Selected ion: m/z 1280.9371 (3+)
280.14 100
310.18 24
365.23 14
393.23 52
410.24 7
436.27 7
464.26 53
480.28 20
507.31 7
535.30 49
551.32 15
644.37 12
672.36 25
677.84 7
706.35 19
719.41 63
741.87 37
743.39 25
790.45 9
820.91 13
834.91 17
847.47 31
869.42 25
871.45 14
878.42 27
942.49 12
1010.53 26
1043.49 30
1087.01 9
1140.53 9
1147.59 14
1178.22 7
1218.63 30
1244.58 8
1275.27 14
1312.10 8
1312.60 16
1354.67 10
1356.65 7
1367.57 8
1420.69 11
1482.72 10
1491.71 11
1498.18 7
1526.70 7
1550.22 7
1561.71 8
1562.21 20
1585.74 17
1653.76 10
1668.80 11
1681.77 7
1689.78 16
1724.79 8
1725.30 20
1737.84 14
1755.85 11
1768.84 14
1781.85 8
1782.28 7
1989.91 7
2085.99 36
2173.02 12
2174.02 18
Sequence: AAHLAAHAQASTSHGAWSPGYGGYASDAHYGAPAAGLYK, 0.99
Modifications: none
Elemental formula: C172H242N50O52
Calculated mass: 3839.7829 Da
Mass error: +1.7 ppm
Intensity explained: 89%
Backbone bonds with an ion: 26 of 38
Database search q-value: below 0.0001
Protein: Putative cuticle protein (BmorCPH30, C0H6I7)
Species: Bombyx mori
Neutral mass: 3839.789 Da
Residues the ladder does not order: A1-H3, S11-S13, P19-Y21, G22-Y24, S26-D27, P33-A34, G36-L37, Y38-K39
Fragment matches:
  280.14 b3
  310.18 y2
  365.23 a4
  393.23 b4
  410.24 int(PAAGL)
  436.27 a5
  464.26 b5
  480.28 y4
  507.31 a6
  535.30 b6
  551.32 y5
  644.37 a7
  672.36 b7
  677.84 b14²⁺
  706.35 b15²⁺
  719.41 y7
  741.87 b16²⁺
  743.39 b8
  790.45 y8
  834.91 b17²⁺
  847.47 y9
  869.42 b18-H2O²⁺
  871.45 b9
  878.42 b18²⁺
  942.49 b10
  1010.53 y10
  1043.49 y21²⁺
  1087.01 y22²⁺
  1147.59 y11
  1218.63 y12
  1275.27 p-NH3³⁺
  1312.10 b27²⁺
  1312.60 y26²⁺
  1354.67 b14
  1420.69 y14
  1482.72 b16
  1491.71 y15
  1561.71 b32²⁺
  1562.21 b32²⁺ 13C
  1653.76 y33²⁺
  1668.80 b17
  1724.79 y35²⁺
  1725.30 y35²⁺ 13C
  1737.84 b18-H2O
  1755.85 b18
  1768.84 y18
  2085.99 y21
  2173.02 y22
  2174.02 y22 13C

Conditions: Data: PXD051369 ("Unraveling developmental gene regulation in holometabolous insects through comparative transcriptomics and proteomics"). Organism of origin: Bombyx mori. The sample: material: whole animal; time: pupa, day 3 post-pupation; stage: pupa. Digestion of the proteins employed trypsin. The mass spectrometer used was Orbitrap Exploris 480, with HCD as the fragmentation method.